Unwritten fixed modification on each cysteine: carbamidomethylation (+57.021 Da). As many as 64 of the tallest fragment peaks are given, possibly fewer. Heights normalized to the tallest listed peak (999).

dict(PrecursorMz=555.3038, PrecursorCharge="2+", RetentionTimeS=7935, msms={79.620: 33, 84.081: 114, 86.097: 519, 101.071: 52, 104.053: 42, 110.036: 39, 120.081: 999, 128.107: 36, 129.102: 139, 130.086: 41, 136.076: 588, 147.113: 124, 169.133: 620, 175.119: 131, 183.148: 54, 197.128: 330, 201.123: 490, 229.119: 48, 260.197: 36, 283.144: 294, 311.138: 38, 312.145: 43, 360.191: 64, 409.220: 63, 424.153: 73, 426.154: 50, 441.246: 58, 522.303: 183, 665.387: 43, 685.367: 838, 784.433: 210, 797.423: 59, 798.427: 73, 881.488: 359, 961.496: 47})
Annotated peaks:
y1 +R 175.119
y3 +FS 409.220
y4 +L 522.303
y5 +Y 685.367
y6 +V 784.433
y7 +P 881.488
y7^2 441.246
b2 +DI 229.119
a2 201.123
internal-PV-CO 169.133
internal-PV 197.128
internal-PVY 360.191
imm(L/I) 86.097
imm(F) 120.081
imm(Y) 136.076
Peptide call: DIPVYLFSR - firm, 99%
Molecular formula: C53H80N12O14
Matched intensity: 79%
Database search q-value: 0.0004
From protein: Glucose 1,6-bisphosphate synthase (Pgm2l1, Q8CAA7)
Residues whose order the peaks leave open: D1-I2, F7-S8

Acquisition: The sample originates from Mus musculus. Recorded for this sample: material: whole brain lysate immunoprecipitate; treatment: anti-Gαo IP, GTPγS; dose: 100 µM nucleotide; extract: gel plug in-gel tryptic digest. The sample was digested using trypsin. Spectra from Q Exactive Plus.